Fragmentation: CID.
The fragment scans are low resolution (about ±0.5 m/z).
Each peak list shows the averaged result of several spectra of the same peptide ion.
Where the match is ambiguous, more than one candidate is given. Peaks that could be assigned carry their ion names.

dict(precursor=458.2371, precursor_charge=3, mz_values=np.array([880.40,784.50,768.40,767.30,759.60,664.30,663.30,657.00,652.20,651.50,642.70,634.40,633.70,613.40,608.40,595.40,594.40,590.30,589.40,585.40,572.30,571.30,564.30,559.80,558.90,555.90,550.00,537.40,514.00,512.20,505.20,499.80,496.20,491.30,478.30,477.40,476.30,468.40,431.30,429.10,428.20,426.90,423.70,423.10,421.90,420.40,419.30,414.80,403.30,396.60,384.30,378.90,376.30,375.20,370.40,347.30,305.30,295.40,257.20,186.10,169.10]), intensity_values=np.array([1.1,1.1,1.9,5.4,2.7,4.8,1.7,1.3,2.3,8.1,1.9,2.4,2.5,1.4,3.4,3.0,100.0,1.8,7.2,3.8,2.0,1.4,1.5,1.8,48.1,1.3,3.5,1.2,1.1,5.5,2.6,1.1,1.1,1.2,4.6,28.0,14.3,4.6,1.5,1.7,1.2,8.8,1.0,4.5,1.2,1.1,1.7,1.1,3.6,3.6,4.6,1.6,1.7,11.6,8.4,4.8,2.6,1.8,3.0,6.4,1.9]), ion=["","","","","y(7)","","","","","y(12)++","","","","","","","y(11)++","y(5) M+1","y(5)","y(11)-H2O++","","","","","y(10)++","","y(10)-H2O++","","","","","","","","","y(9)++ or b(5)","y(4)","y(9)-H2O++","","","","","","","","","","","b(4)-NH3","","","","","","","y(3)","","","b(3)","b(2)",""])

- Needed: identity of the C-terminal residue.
  R, arginine.

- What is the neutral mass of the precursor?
  1371.689 Da, found by subtracting 1.00728 from the m/z and multiplying the difference by 3.

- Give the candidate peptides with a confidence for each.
  ANAYGHGLLETAR
P(correct): 99%
Competing matches: none in contention

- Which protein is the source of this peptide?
  Alanine racemase, biosynthetic (alr, P0A6B4), residues 35 to 47.

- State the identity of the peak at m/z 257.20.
  m/z 257.20 is b(3): the first 3 residues (ANA), charge 1+.